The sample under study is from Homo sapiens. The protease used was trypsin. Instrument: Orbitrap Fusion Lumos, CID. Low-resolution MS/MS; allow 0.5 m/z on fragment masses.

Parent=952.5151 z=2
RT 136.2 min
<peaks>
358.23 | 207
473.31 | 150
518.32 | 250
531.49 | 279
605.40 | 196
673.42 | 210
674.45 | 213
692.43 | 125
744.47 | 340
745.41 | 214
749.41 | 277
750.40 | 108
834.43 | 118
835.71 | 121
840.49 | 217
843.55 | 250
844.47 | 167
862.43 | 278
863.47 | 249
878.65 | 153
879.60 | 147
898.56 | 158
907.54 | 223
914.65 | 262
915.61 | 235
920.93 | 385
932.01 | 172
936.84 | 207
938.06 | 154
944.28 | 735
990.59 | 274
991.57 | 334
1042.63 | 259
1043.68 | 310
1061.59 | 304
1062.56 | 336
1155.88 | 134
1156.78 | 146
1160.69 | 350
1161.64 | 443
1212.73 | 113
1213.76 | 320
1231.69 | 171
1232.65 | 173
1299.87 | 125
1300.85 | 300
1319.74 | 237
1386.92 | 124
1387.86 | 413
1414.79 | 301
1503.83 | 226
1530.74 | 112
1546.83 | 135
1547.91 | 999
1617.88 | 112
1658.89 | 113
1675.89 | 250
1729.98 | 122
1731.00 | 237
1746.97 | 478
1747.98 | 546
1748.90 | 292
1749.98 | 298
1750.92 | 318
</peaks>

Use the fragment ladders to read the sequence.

Neutral precursor mass: 1903.016 Da, from m/z 952.5151 at charge 2+.

y ions read from the C-terminal end; the starting point is water plus a proton (19.018):
y? 473.31: +454.29 = a gap that fits K(+229.16) + P (order open)
y? 673.42: +200.11 = a gap that fits A + E, or L/I + S, or T + V (order open)
y? 744.47: +71.05 = A
y? 843.55: +99.08 = V
y? 914.65: +71.10 = A
y? 1042.63: +127.98 = Q
y? 1155.88: +113.25 = L/I
y? 1212.73: +56.85 = G
y? 1299.87: +87.14 = S
y? 1386.92: +87.05 = S
y? 1546.83: +159.91 = C(+57.02)
Beyond the last y ion, up to the whole peptide (MH+): 357.19 = Q with the terminal +229.16

b series | from N-terminus | start H+ (1.007):
b1 358.23: +357.22 = Q with the terminal +229.16
b2 518.32: +160.09 = C(+57.02)
b3 605.40: +87.08 = S
b4 692.43: +87.03 = S
b5 749.41: +56.98 = G
b6 862.43: +113.02 = L/I
b7 990.59: +128.16 = Q
b8 1061.59: +71.00 = A
b9 1160.69: +99.10 = V
b10 1231.69: +71.00 = A
b? 1729.98: +498.29 = unidentified residues
The whole peptide (MH+ - H2O) lies 156.03 above the last b ion, matching R

Between the cleavages of b 1729.98 and y 473.31, by the precursor mass: 298.26 = unidentified residues

Result: [TMT6plex]-QC[Carbamidomethyl]SSGLQAVA[200.11][298.26]R, incomplete where a mass is shown. Read L as L or I.

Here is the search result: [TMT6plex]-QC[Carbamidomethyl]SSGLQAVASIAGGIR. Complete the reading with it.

200.11 Da is SI, whose residues add up to 200.116.
298.26 Da is AGGI, whose residues add up to 298.164.
Its calculated mass is 1903.015 Da, and the precursor gives 1903.016.

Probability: 99%
Fragment matches:
- b(1), 358.23
- y(5), 473.31
- b(2), 518.32
- b(3), 605.40
- y(7), 673.42
- b(4)-18, 674.45
- b(4), 692.43
- y(8), 744.47
- y(8) isotope, 745.41
- b(5), 749.41
- b(5) isotope, 750.40
- a(6), 834.43
- y(9), 843.55
- b(6), 862.43
- y(10), 914.65
- b(7), 990.59
- y(11), 1042.63
- b(8), 1061.59
- y(12), 1155.88
- b(9), 1160.69
- y(13), 1212.73
- b(10)-18, 1213.76
- b(10), 1231.69
- y(14), 1299.87
- y(15), 1386.92
- b(12)-17, 1414.79
- y(16), 1546.83
- b(16), 1729.98